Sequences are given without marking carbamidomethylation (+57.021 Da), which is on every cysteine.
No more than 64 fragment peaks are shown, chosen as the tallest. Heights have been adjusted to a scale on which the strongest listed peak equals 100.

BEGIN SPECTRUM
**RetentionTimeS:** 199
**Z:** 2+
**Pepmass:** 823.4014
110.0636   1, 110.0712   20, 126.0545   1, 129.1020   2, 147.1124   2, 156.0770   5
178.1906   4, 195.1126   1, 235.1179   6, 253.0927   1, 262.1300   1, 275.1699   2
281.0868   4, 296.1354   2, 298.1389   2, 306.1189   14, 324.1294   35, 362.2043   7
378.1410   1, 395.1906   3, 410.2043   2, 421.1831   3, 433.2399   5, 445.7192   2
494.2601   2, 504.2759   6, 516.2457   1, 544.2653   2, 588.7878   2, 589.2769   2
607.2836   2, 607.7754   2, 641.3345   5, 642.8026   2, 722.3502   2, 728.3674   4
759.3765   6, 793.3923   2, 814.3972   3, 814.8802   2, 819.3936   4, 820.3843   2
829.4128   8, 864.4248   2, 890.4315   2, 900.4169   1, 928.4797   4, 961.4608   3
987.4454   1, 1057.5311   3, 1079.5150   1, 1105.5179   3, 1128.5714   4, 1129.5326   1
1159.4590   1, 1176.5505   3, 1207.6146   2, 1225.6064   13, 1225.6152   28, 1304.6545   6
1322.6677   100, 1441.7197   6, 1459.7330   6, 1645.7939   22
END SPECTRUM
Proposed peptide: ADHPPAEVTSHAASGAK
Estimated confidence: very high, 99%
Theoretical neutral mass: 1644.7856 Da; Cleavages seen: 14 of 16; Precursor neutral mass: 1644.788 Da; Order not fixed by the main ion series: A1-D2, G15-A16
Assignments:
y1: 147.1124
y3: 275.1699
y4: 362.2043
y5: 433.2399
y6: 504.2759
y7: 641.3345
y8: 728.3674
y9: 829.4128
y10: 928.4797
y11: 1057.5311
y12: 1128.5714
y13: 1225.6152
y14: 1322.6677
y15: 1459.7330
b3: 324.1294
b4: 421.1831
b6: 589.2769
b12^2: 607.2836
b13^2: 642.8026
y1-H2O: 129.1020
y13-H2O: 1207.6146
y14-H2O: 1304.6545
y15-H2O: 1441.7197
b3-H2O: 306.1189
b9-H2O: 900.4169
b10-H2O: 987.4454
a3: 296.1354
parent-H2O^2: 814.3972
parent-NH3^2: 814.8802
parent: 1645.7939
internal-PP: 195.1126
internal-HP: 235.1179
internal-DH: 253.0927
internal-PAE: 298.1389
internal-PPAE: 395.1906
internal-PPAEV: 494.2601
imm. H: 110.0712

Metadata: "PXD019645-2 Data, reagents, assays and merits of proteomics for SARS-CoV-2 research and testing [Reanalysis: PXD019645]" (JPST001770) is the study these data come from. Protein digestion was performed with trypsin. The instrument used was Orbitrap Fusion Lumos.